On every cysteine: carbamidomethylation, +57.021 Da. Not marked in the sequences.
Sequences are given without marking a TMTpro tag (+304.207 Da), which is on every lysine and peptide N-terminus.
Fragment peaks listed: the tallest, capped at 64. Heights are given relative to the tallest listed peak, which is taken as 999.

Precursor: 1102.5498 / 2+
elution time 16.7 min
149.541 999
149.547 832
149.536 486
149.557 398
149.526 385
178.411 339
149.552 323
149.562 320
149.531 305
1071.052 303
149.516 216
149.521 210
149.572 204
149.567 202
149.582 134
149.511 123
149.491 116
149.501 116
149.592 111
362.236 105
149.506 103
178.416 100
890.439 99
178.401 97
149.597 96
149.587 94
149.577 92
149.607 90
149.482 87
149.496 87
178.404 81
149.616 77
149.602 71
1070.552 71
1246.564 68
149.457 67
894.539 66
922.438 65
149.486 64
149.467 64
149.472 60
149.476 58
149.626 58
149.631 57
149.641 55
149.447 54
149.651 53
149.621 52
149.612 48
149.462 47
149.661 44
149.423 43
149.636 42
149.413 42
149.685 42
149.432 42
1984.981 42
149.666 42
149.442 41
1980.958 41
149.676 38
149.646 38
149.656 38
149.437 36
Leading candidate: GPPGPALPATM[+15.9949]NNSSSETR [0.60]
Measured neutral mass: 2203.085 Da
Identified fragments: 362.236 is b(1) | 894.539 is b(7) | 1246.564 is y(12)-CH4SO | 1070.552 is parent-CH4SO²⁺

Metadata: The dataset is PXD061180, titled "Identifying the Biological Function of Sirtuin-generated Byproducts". Species: Homo sapiens. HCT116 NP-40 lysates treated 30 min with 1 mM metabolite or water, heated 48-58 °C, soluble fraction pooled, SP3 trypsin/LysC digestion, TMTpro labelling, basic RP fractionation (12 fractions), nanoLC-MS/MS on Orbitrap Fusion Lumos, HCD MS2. Conditions of this sample: strain: HCT116; material: cell lysate; extract: soluble fraction after 48-58 °C heat gradient; multiplexed treatments: water control, O-acetyl-ADP-ribose, ADP-ribose, nicotinamide, NAD, AMP (1 mM each). For digestion, trypsin was used. The peptide ions were fragmented by HCD; the mass spectrometer was Orbitrap Fusion Lumos.